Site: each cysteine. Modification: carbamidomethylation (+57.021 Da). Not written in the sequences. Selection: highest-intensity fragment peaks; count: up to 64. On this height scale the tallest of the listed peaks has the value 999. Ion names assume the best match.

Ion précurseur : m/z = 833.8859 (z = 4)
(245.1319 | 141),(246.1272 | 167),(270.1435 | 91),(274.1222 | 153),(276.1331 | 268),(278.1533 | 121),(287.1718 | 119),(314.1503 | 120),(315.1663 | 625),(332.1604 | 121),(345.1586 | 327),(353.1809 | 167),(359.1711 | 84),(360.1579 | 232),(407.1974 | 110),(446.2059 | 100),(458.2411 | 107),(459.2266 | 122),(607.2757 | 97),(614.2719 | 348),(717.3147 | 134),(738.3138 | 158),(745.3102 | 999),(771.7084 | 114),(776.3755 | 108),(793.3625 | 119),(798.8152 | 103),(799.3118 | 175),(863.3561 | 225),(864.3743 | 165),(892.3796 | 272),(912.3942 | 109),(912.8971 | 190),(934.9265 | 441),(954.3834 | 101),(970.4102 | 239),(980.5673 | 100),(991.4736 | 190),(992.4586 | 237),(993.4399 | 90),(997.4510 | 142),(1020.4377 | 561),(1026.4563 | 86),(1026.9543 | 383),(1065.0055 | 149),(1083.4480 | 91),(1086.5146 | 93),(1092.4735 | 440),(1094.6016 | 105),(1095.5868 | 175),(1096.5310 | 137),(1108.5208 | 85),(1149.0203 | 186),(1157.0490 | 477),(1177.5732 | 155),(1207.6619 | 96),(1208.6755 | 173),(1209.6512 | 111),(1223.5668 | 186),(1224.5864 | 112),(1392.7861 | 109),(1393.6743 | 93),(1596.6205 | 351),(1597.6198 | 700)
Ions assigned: 278.1533 (y2) | 1086.5146 (y9) | 1223.5668 (y10) | 1393.6743 (y12) | 776.3755 (y14 2+) | 991.4736 (y18 2+) | 1065.0055 (y19 2+) | 1108.5208 (y20 2+) | 1157.0490 (y21 2+) | 771.7084 (y21 3+) | 614.2719 (b5) | 745.3102 (b6) | 892.3796 (b7) | 1020.4377 (b8) | 717.3147 (a6) | 314.1503 (int PSF-H2O) | 315.1663 (int NSI) | 332.1604 (int PSF) | 446.2059 (int NSIM)
Possible peptides:
* RCPEAMFQPSFLGMESAGIHETTYNSIMK: 0.90
Monoisotopic mass: 3331.5134 Da
Error: +0.3 ppm
Cleavages seen: 12 of 28
Termini: one end was not made by the enzyme

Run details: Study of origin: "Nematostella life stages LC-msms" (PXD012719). Organism of origin: Nematostella vectensis. The peptides come from proteins digested with trypsin. The spectra come from Q Exactive, and fragmentation was by HCD.